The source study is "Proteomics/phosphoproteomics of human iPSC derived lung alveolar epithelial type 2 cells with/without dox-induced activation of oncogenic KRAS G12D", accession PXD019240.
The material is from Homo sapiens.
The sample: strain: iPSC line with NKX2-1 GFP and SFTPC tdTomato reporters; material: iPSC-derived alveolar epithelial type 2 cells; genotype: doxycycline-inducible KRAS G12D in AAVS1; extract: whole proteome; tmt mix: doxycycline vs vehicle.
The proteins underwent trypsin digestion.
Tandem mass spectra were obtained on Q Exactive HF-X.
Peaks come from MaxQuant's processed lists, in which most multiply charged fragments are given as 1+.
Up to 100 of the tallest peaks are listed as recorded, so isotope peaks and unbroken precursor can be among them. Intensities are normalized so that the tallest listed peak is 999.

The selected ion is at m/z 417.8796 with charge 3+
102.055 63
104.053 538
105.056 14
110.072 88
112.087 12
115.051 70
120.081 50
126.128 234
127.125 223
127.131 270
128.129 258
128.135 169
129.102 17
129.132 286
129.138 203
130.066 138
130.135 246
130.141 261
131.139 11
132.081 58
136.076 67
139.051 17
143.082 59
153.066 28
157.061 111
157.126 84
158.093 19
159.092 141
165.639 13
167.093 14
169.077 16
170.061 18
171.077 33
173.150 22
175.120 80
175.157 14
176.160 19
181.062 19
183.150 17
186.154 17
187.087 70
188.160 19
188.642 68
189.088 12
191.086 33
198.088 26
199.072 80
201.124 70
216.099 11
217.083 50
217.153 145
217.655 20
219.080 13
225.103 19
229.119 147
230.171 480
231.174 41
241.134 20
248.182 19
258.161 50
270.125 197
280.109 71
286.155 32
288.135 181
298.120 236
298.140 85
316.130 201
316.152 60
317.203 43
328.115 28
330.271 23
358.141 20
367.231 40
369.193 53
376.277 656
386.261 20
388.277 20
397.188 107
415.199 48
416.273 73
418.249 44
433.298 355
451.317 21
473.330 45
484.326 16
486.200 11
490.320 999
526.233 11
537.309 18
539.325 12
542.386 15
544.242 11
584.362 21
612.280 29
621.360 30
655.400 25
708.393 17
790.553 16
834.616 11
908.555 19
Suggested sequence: EWVESMGGK[+229.1629]
Posterior probability: 99%
Error: +0.1 ppm
Explained intensity: 78%
Bonds covered: 7 of 8
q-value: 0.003
Observed mass: 1250.617 Da
Stretches of unproven order: E1-W2
Labelled peaks: 490.320 y3, 376.277 y1, 104.053 imm M, 230.171 cleaved tag, 433.298 y2, 129.132 reporter, 127.131 reporter, 130.141 reporter, 128.129 reporter, 130.135 reporter, 298.120 b2-H2O, 126.128 reporter, 127.125 reporter, 129.138 reporter, 316.130 b2, 288.135 a2, 128.135 reporter, 229.119 internal VE, 217.153 y2(2+), 159.092 imm W, 397.188 b3-H2O, 298.140 internal VES-H2O, 199.072 internal ES-H2O, 416.273 y2-NH3, 201.124 internal VE-CO, 115.051 internal GG, 188.642 y1(2+), 102.055 a1, 316.152 internal VES, 217.083 internal ES, 258.161 internal WV-CO, 415.199 b3, 231.174 cleaved tag M+1, 191.086 internal SM-CO, 286.155 internal WV, 621.360 y4, 217.655 y2(2+) M+1, 708.393 y5, 105.056 imm M M+1, 219.080 internal SM, 189.088 internal ES-CO, 526.233 b4-H2O, 131.139 reporter, 544.242 b4